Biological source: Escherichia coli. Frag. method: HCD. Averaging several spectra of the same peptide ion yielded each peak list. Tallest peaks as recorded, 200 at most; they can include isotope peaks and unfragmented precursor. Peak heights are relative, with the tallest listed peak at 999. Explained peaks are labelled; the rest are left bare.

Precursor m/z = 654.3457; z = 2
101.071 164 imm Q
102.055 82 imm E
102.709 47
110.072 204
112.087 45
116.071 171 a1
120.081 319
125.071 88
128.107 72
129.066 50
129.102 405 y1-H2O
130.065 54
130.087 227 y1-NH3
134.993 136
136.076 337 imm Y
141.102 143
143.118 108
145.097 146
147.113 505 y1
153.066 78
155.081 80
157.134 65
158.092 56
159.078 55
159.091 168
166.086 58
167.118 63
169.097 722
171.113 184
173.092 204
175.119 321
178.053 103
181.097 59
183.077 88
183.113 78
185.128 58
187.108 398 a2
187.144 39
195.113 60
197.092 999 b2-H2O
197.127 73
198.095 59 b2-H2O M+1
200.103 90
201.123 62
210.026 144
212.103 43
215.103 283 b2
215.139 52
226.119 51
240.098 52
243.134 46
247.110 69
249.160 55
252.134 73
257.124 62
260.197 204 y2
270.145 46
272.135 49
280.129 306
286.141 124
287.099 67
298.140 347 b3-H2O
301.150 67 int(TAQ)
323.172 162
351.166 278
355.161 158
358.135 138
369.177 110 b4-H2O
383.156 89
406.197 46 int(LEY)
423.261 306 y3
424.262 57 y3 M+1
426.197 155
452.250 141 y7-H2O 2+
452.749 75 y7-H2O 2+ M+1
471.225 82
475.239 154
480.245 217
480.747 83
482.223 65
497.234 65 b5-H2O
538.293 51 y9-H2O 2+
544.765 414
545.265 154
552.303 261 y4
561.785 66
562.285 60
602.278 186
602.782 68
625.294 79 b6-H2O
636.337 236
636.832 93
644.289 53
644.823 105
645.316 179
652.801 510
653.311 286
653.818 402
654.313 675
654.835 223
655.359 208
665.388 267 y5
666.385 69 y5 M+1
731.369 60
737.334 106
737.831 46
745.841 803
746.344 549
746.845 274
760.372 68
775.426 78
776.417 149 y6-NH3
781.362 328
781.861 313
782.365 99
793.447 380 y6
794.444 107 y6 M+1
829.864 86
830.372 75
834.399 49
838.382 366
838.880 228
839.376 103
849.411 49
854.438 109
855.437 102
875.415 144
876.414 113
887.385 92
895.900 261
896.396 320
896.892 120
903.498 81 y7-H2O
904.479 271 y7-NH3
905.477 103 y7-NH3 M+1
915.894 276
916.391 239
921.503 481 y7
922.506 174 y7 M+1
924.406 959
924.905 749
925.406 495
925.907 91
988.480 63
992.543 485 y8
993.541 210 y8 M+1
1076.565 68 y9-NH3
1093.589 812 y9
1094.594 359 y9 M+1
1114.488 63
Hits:
* [Acetyl]-TATAQQLEYLK, probability 99%
Bonds covered: 9 of 10 | Protein: Adenine phosphoribosyltransferase (apt, P69503) | Protein's organism: Escherichia coli | Stretches of unproven order: T1-A2